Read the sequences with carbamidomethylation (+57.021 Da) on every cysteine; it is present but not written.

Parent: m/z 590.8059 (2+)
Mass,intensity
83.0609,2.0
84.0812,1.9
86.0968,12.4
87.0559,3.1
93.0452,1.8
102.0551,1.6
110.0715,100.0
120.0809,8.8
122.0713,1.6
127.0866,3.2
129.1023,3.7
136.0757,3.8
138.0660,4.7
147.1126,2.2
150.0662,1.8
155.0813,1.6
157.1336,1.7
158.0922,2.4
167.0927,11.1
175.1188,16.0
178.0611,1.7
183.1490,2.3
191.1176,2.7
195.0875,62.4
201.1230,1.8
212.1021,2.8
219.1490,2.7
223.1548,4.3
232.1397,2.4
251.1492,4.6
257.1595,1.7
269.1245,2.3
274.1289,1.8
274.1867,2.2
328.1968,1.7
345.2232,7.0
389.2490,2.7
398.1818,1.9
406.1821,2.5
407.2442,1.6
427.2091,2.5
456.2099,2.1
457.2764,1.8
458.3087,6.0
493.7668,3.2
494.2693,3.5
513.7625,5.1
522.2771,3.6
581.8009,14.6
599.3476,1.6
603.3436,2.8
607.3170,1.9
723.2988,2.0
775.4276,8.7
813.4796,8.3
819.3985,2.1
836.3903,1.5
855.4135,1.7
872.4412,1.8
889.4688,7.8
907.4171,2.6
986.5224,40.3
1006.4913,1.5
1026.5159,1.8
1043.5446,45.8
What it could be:
* HGPNWMIAVR | firm
Modified residues: none
Elemental formula: C53H81N17O12S
Calculated monoisotopic mass: 1179.5971 Da
Mass error: +0.1 ppm
Intensity explained: 82%
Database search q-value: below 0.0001
From protein: Sialin (NEZAVI_LOCUS2691, A0A9P0H1S0)
Taxon: Nezara viridula
Precursor neutral mass: 1179.597 Da
Stretches of unproven order: W5-M6
Peaks accounted for:
y1+ 175.1188
y2+ 274.1867
y3+ 345.2232
y4+ 458.3087
y6+ 775.4276
y7+ 889.4688
y8+ 986.5224
y8++ 493.7668
y9+ 1043.5446
y9++ 522.2771
b2+ 195.0875
b4+ 406.1821
b6+ 723.2988
b7+ 836.3903
b8+ 907.4171
b9+ 1006.4913
y1-NH3+ 158.0922
y2-NH3+ 257.1595
y3-NH3+ 328.1968
y7-NH3+ 872.4412
y9-NH3+ 1026.5159
y9-NH3++ 513.7625
b3-H2O+ 274.1289
a2+ 167.0927
prec-H2O++ 581.8009
internal-GP-CO 127.0866
internal-GP 155.0813
internal-PN 212.1021
internal-GPN 269.1245
internal-PNW 398.1818
imm L/I 86.0968
imm N 87.0559
imm H 110.0715
y8++ iso1 494.2693
Looks chimeric with: HLEINPDHPIVDTLR [z=3] - b2+ 251.1492, y3+ 389.2490, y5+ 603.3436, b5+ 607.3170, y7+ 813.4796, b7+ 819.3985

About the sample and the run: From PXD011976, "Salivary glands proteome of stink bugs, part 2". Sample: Nezara viridula. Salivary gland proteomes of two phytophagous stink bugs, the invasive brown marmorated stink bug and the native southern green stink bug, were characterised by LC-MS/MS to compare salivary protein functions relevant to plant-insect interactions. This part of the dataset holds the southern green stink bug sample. Conditions of this sample: material: salivary glands; sex and stage: mature female; extract: soluble protein extract, trypsin digest. Enzyme used for proteolysis: trypsin. For these measurements the instrument was Q Exactive Plus.